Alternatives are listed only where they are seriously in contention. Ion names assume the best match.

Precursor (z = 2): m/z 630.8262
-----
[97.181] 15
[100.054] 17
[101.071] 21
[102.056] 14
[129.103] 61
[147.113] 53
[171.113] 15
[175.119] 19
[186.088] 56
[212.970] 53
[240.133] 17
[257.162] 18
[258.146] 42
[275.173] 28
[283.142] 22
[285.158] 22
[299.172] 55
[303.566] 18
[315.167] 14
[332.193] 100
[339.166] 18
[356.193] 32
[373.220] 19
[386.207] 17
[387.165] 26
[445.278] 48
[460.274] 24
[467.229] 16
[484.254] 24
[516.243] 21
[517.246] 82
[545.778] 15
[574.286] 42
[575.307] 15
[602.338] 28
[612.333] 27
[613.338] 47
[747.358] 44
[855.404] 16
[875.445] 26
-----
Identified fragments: 147.113 = y1 +K, 460.274 = y4 +ALE, 575.307 = y5 +D, 747.358 = y7 +GD, 875.445 = y8 +K, 545.778 = y10^2 +NT, 574.286 = y11^2 +G, 171.113 = b2 +IG, 285.158 = b3 +N, 386.207 = b4 +T, 129.103 = y1-H2O, 258.146 = y2-H2O, 855.404 = b9-NH3, 484.254 = b10-H2O^2, 257.162 = a3, 102.056 = imm(E)
Candidates, best first:
* IGNTKGDDALEK [99%]
PTMs: none | Chemical formula: C52H89N15O21 | Calculated mass: 1259.6357 Da | Error: +1.7 ppm | Bond coverage: 8 of 11 | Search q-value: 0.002 | From protein: Phosphoserine aminotransferase (PSAT1, A0A3S5ZPF7) | Protein positions: 375-386 | Organism: Bos taurus | Measured neutral mass: 1259.638 Da | Order not fixed by the main ion series: G6-D7, A9-E11

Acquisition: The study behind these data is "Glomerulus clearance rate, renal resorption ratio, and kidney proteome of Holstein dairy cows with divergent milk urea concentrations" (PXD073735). Source organism: Bos taurus. The sample: strain: German Holstein; material: kidney cortex and medulla; medium: total mixed ration, 15% crude protein. The proteins had been digested by trypsin. Acquisition was done on Q Exactive HF.